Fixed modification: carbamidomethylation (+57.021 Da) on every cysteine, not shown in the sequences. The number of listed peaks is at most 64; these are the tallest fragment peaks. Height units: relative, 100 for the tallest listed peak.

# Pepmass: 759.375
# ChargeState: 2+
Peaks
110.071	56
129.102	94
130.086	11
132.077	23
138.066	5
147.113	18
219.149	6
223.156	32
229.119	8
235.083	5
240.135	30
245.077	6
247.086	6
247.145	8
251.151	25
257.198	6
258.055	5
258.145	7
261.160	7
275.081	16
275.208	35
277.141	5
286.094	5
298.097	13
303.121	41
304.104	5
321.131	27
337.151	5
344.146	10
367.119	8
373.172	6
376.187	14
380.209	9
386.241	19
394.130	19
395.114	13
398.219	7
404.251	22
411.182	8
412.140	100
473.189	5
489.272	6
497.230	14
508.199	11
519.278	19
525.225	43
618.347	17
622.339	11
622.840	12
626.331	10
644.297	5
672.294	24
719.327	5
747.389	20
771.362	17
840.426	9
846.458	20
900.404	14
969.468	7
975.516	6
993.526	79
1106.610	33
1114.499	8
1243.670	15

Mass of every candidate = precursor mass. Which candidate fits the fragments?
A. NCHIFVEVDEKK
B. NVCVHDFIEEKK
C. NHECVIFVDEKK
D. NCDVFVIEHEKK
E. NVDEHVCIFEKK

Answer A: NCHIFVEVDEKK. Per candidate, the matched b and y ions number 18 for A, 4 for B, 8 for C, 7 for D and 4 for E.

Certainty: almost certain, 99%
Labelled peaks: 110.071 (imm(H)); 129.102 (y1-H2O); 130.086 (y1-NH3); 147.113 (y1); 219.149 (FV-CO internal); 223.156 (HI-CO internal); 229.119 (VE internal); 240.135 (EK-H2O internal); 245.077 (DE internal); 247.086 (a2); 247.145 (FV internal); 251.151 (HI internal); 257.198 (y2-H2O); 258.055 (b2-NH3); 258.145 (EK internal); 261.160 (IF internal); 275.081 (b2); 275.208 (y2); 298.097 (CH internal); 344.146 (EVD internal); 373.172 (DEK internal); 376.187 (FVE internal); 386.241 (y3-H2O); 394.130 (b3-H2O); 395.114 (b3-NH3); 398.219 (HIF internal); 404.251 (y3); 411.182 (CHI internal); 412.140 (b3); 473.189 (EVDE internal); 489.272 (IFVE internal); 497.230 (a4); 508.199 (b4-NH3); 519.278 (y4); 525.225 (b4); 618.347 (y5); 622.339 (y10++); 622.840 (y10++ iso1); 644.297 (a5); 672.294 (b5); 747.389 (y6); 771.362 (b6); 846.458 (y7); 900.404 (b7); 975.516 (y8-H2O); 993.526 (y8); 1106.610 (y9); 1114.499 (b9); 1243.670 (y10)